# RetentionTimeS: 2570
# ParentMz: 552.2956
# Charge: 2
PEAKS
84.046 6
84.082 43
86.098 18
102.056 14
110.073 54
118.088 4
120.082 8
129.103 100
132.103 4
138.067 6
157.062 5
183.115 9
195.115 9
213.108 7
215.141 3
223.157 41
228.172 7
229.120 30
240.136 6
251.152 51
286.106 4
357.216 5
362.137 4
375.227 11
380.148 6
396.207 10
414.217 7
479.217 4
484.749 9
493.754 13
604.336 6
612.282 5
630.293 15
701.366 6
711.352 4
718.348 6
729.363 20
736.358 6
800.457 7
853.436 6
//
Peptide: HLYSEVKEV
Chance of being right: 99%
Also possible: none close
Precursor mass error: +9.8 ppm
Bond coverage: 5 of 8
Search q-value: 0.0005
Source protein: Probable helicase senataxin (SETX, Q7Z333)
Fragment assignments: 84.046 = imm. E-H2O, 84.082 = imm. K-NH3, 86.098 = imm. L/I, 102.056 = imm. E, 110.073 = imm. H, 118.088 = y1, 223.157 = a2, 228.172 = int. VK, 229.120 = y2-H2O, 251.152 = b2, 357.216 = y3-H2O, 362.137 = int. YSE-H2O, 375.227 = y3, 380.148 = int. YSE, 396.207 = b3-H2O, 414.217 = b3, 479.217 = int. YSEV, 484.749 = b8-H2O++, 493.754 = b8++, 612.282 = b5-H2O, 630.293 = b5, 701.366 = a6, 711.352 = b6-H2O, 729.363 = b6, 853.436 = y7

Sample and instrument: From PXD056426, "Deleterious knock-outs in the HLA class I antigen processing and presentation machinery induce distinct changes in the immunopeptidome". Organism(s): Homo sapiens. Sample details: strain: HAP1; material: cultured cells; extract: HLA class I immunopeptides (W6/32 immunoprecipitation). Protease digestion: not performed. The spectra come from Q Exactive HF, and fragmentation was by HCD.